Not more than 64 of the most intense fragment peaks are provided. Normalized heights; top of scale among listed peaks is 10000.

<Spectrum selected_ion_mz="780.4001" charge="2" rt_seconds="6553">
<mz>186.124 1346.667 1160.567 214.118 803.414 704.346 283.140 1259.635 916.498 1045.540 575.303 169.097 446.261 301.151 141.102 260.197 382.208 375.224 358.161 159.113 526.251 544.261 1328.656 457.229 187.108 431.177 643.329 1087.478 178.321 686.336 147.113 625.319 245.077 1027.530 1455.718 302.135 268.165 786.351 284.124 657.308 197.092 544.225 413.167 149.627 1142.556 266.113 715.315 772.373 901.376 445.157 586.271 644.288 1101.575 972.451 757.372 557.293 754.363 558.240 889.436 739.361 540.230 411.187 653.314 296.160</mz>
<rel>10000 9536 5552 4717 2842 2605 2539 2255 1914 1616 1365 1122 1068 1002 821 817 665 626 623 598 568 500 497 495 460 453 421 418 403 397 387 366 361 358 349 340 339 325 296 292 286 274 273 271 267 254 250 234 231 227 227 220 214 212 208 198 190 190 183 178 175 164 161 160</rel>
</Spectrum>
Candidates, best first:
- NVSVDELVEEADLK: probable
Modified residues: none; Calculated mass: 1558.7726 Da; Share of listed intensity explained: 87%; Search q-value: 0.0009; Measured neutral mass: 1558.786 Da
Assignments: [(147.113, "y1"), (159.113, "VS-28 internal"), (169.097, "VS-18 internal"), (186.124, "a2"), (187.108, "VS internal"), (197.092, "b2-17"), (214.118, "b2"), (245.077, "DE internal"), (260.197, "y2"), (283.140, "b3-18"), (284.124, "b3-17"), (301.151, "b3"), (302.135, "SVD internal"), (358.161, "DEL internal"), (375.224, "y3"), (382.208, "b4-18"), (431.177, "SVDE internal"), (445.157, "EEAD internal"), (446.261, "y4"), (457.229, "VDEL internal"), (557.293, "y5-18"), (575.303, "y5"), (644.288, "b6"), (686.336, "y6-18"), (704.346, "y6"), (739.361, "b7-18"), (757.372, "b7"), (803.414, "y7"), (916.498, "y8"), (1027.530, "y9-18"), (1045.540, "y9"), (1142.556, "y10-18"), (1160.567, "y10"), (1259.635, "y11"), (1328.656, "y12-18"), (1346.667, "y12")]

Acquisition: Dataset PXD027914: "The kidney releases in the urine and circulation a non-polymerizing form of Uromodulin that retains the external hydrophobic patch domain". Immunoprecipitation with anti-THP+EHP antibody; urea denaturation, TCEP reduction, chloroacetamide alkylation, PNGase F deglycosylation, trypsin/LysC or chymotrypsin digestion, C18 cleanup; Orbitrap Fusion Lumos (CID or EThcD) or Exploris 480 with FAIMS. Sample conditions: organism: Homo sapiens; method: Orbitrap Fusion Lumos, trypsin digest, EThcD. Proteolytic enzyme: trypsin. Note that fragmentation was by HCD.